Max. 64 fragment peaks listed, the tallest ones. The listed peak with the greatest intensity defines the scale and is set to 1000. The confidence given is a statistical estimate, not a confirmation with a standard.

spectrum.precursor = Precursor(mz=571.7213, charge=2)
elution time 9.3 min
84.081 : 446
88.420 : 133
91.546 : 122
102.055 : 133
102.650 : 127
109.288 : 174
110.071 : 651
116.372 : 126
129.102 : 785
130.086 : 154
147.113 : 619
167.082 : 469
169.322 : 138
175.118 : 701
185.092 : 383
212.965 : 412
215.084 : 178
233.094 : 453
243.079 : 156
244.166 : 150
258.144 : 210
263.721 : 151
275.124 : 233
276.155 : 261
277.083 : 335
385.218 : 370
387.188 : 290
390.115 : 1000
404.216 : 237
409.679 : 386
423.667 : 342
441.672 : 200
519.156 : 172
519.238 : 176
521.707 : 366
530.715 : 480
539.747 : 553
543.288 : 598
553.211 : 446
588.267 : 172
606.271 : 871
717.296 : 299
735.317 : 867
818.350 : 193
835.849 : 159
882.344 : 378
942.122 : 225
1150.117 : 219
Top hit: EMM[Oxidation]ESDQEK
Match confidence: very high
Runners-up: -
PTMs: oxidation on M3
Molecular formula: C43H71N11O21S2
Calculated monoisotopic mass: 1141.4267 Da
Protein: Serine beta-lactamase-like protein LACTB, mitochondrial (LACTB, P83095)
Position in protein: 246-254
Stretches of unproven order: E1-M2
Peak annotations:
- 84.081: immonium K-NH3
- 102.055: a1+
- 129.102: y1-H2O+
- 130.086: y1-NH3+
- 147.113: y1+
- 233.094: a2+
- 243.079: b2-H2O+
- 258.144: y2-H2O+
- 276.155: y2+
- 387.188: y3-NH3+
- 390.115: b3-H2O+
- 404.216: y3+
- 409.679: y7-CH4SO++
- 441.672: y7++
- 519.156: b4-H2O+
- 519.238: y4+
- 588.267: y5-H2O+
- 606.271: y5+
- 717.296: y6-H2O+
- 735.317: y6+
- 818.350: y7-CH4SO+
- 882.344: y7+

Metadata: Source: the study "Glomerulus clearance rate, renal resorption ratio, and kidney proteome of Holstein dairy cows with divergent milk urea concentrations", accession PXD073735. The sample under study is from Bos taurus. Sample conditions: strain: German Holstein; material: kidney cortex and medulla; medium: total mixed ration, 15% crude protein. Protein digestion was performed with trypsin. Mass spectrometer used: Q Exactive HF.